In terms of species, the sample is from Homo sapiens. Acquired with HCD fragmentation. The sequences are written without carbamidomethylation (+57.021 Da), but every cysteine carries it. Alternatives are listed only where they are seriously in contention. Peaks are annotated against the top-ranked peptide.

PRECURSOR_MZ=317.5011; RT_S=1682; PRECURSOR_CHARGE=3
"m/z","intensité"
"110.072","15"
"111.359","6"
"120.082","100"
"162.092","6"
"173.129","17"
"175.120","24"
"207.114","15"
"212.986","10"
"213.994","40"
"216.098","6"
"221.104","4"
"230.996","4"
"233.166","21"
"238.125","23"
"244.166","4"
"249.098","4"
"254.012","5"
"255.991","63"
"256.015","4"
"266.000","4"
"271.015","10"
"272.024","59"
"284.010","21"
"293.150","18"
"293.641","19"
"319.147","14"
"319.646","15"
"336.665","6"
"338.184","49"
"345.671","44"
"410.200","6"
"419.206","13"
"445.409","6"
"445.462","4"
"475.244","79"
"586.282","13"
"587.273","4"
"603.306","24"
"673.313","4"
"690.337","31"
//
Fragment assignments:
- immonium H, 110.072
- immonium F, 120.082
- y1, 175.120
- int(SQ), 216.098
- a2, 233.166
- y3²⁺, 238.125
- y4-NH3²⁺, 293.641
- y5-H2O²⁺, 336.665
- y2, 338.184
- y5²⁺, 345.671
- y6-H2O²⁺, 410.200
- y6²⁺, 419.206
- y3, 475.244
- y4-NH3, 586.282
- y4, 603.306
- y5-NH3, 673.313
- y5, 690.337
ID: LFSQHYR - 99%
Molecular formula: C44H63N13O11
Calculated mass: 949.4770 Da
Intensity explained: 59%
Cleavages seen: 6 of 6
Species: Homo sapiens
Measured neutral mass: 949.481 Da
Order not shown by the fragments: none